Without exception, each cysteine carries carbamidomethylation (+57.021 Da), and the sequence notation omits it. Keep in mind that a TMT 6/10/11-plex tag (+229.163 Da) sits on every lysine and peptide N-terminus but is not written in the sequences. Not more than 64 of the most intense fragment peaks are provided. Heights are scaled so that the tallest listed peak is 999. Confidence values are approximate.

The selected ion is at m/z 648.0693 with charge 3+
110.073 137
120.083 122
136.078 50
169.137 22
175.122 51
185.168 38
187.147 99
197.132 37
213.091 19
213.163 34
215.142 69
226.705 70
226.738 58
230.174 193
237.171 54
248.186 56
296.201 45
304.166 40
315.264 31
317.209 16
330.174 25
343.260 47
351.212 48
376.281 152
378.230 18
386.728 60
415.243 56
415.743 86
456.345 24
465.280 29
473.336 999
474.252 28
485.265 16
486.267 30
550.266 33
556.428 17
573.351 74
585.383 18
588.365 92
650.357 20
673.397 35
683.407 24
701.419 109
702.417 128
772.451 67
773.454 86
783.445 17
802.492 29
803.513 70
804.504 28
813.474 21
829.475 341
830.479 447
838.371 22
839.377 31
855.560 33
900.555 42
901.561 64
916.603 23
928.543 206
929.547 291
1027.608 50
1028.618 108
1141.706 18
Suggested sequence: ITEQAGVVLTLDPK 99%
PTMs: only the fixed ones; Elemental formula: C82[13C]8H154N18[15N]2O26; Monoisotopic mass: 1941.1552 Da; Precursor mass error: +15.9 ppm; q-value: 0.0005
Peak assignments:
- int VL-CO, 185.168
- int LT-CO, 187.147
- int LT-H2O, 197.132
- int DP, 213.091
- int VL, 213.163
- int LT, 215.142
- cleaved tag, 230.174
- y2^2, 237.171
- a1, 315.264
- int TLD, 330.174
- b1, 343.260
- y1, 376.281
- y2, 473.336
- b3, 573.351
- y3, 588.365
- b4-H2O, 683.407
- b4, 701.419
- b5, 772.451
- y5, 802.492
- b6, 829.475
- a7, 900.555
- b7, 928.543
- b8, 1027.608

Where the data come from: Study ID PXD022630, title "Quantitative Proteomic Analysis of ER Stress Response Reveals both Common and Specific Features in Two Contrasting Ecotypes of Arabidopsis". The sample was obtained from Arabidopsis thaliana. Sample details: material: whole seedlings. Digest: trypsin. Measured on Q Exactive (HCD).